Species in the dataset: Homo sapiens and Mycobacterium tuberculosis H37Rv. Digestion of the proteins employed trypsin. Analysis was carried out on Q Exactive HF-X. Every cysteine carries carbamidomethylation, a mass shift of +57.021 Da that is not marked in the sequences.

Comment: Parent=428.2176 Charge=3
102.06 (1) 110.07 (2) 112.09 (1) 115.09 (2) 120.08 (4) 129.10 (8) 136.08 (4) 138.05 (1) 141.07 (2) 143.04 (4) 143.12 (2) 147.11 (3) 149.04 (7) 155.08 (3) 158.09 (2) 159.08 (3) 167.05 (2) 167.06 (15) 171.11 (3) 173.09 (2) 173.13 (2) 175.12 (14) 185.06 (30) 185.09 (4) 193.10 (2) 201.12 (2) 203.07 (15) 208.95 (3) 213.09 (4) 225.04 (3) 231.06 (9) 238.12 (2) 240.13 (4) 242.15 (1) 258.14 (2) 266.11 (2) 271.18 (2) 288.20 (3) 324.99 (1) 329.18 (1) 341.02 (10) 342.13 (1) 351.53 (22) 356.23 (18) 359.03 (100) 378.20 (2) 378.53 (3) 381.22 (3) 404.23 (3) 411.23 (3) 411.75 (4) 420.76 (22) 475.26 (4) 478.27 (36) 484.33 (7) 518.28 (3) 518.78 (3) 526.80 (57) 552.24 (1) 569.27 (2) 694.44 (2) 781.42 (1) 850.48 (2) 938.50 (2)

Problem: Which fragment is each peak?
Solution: 526.80 y9^2; 478.27 y8^2; 351.53 y9^3; 420.76 y7^2; 356.23 y6^2; 203.07 a2; 175.12 y1; 231.06 b2; 484.33 y4; 411.75 y7-H2O^2; 518.78 y9-NH3^2 iso1; 288.20 y2; 518.28 y9-NH3^2; 938.50 y8-NH3; 694.44 y6-NH3; 271.18 y2-NH3; 158.09 y1-NH3; 569.27 internal-PDEAR; 342.13 internal-PDE; 102.06 imm E; 112.09 imm R-NH3

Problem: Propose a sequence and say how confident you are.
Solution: DDPDEARPVLR 99%